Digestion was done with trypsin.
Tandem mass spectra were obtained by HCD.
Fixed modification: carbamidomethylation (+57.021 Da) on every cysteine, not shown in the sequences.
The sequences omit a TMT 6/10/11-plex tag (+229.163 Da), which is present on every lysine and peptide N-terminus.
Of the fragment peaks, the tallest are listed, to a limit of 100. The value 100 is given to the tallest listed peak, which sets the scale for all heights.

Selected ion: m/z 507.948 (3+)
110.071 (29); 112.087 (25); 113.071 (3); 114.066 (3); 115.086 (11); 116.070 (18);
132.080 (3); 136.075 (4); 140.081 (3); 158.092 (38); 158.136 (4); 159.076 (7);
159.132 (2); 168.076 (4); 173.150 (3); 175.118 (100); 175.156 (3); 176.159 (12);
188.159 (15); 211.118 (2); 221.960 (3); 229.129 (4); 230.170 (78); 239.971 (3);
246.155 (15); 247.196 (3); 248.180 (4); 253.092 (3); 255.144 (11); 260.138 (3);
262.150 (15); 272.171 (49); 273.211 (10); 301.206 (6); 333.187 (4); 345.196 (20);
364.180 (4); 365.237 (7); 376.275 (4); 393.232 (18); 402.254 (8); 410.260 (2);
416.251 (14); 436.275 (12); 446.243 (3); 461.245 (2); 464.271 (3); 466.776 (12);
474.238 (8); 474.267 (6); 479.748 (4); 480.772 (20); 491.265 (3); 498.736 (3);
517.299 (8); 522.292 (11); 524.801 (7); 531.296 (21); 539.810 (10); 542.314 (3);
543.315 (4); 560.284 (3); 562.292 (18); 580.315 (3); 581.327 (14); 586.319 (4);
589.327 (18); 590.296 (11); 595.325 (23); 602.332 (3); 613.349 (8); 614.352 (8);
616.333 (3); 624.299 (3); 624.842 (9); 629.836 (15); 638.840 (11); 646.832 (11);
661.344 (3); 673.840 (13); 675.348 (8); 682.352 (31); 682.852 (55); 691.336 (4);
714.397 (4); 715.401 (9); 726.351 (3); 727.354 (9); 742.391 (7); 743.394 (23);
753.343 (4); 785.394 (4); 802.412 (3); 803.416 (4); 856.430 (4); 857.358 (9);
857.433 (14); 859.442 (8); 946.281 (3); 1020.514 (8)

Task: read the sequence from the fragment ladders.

Precursor m/z = 507.948, charge = 3+, neutral mass = 1520.822 Da.

In the y series, reading runs from the C-terminus and begins at water plus a proton (19.018):
y1 175.118: +156.100 = R
y2 246.155: +71.037 = A
y3 333.187: +87.032 = S
y4 461.245: +128.058 = Q
y5 562.292: +101.047 = T
y6 691.336: +129.044 = E
From: last y ion; to: whole peptide (MH+); difference: 830.49 = an unread stretch

b series, N-terminal residue first, counted from a proton (1.007):
b1 345.196: +344.189 = D with the terminal +229.16
b2 474.238: +129.042 = E

Across the two ladders, b 474.238 to the complement of y 691.336: 357.26 = K(+229.16)

The spectrum matches DEKETQSAR, whose calculated mass is 1520.820 Da.

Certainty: 99%
What each peak is:
175.12: y(1) +R
246.16: y(2) +A
333.19: y(3) +S
461.25: y(4) +Q
562.29: y(5) +T
691.34: y(6) +E
524.80: y(7)++ +K
345.20: b(1) +D
474.24: b(2) +E
416.25: b(3)++ +K
480.77: b(4)++ +E
531.30: b(5)++ +T
595.33: b(6)++ +Q
638.84: b(7)++ +S
158.09: y(1)-NH3
229.13: y(2)-NH3
580.32: y(8)-H2O++
522.29: b(5)-H2O++
586.32: b(6)-H2O++
629.84: b(7)-H2O++
446.24: a(2)
112.09: immonium R-NH3
230.17: tag ion